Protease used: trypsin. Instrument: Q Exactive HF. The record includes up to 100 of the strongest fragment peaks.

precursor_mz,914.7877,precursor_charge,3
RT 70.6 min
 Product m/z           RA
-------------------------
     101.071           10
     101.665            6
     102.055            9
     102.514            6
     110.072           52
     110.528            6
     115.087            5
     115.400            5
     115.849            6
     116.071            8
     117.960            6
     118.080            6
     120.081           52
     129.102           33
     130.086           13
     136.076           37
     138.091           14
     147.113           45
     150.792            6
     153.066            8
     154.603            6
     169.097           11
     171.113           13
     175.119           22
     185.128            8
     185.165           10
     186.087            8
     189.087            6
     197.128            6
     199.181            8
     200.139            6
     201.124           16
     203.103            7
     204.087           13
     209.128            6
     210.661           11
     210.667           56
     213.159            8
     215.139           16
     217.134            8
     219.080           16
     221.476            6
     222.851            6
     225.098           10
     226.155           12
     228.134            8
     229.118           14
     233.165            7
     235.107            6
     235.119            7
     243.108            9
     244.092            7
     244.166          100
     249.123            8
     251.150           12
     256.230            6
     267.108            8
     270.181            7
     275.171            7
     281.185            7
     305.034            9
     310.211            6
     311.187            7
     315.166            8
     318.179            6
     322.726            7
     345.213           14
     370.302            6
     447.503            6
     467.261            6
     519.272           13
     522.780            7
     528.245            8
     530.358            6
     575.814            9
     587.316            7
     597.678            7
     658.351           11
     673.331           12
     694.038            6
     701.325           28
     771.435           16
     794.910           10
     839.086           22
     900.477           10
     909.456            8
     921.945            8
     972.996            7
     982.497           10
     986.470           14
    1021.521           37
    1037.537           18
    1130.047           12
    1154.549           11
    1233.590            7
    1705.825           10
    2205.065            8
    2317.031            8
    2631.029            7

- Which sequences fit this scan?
  - LDFTSHPALGDYQFLHEIAGNATPK - secure

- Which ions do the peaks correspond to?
  147.113,y1 +K
244.166,y2 +P
345.213,y3 +T
587.316,y6 +GNA
658.351,y7 +A
771.435,y8 +I
900.477,y9 +E
1037.537,y10 +H
519.272,y10^2+
575.814,y11^2+ +L
794.910,y14^2+ +YQF
972.996,y18^2+
1021.521,y19^2+ +P
229.118,b2 +LD
701.325,b6
982.497,b9 +PAL
1154.549,b11 +GD
1705.825,b15
921.945,b16^2+ +H
986.470,b17^2+ +E
129.102,y1-18
130.086,y1-17
226.155,y2-18
201.124,a2
673.331,a6
169.097,PA internal
171.113,LG internal
185.128,AL internal
186.087,NA internal
189.087,TS internal
225.098,SH internal
235.119,HP internal
243.108,AGN internal
249.123,FT internal
251.150,LH internal
267.108,HE internal
101.071,Imm-Q
102.055,Imm-E
110.072,Imm-H
120.081,Imm-F
136.076,Imm-Y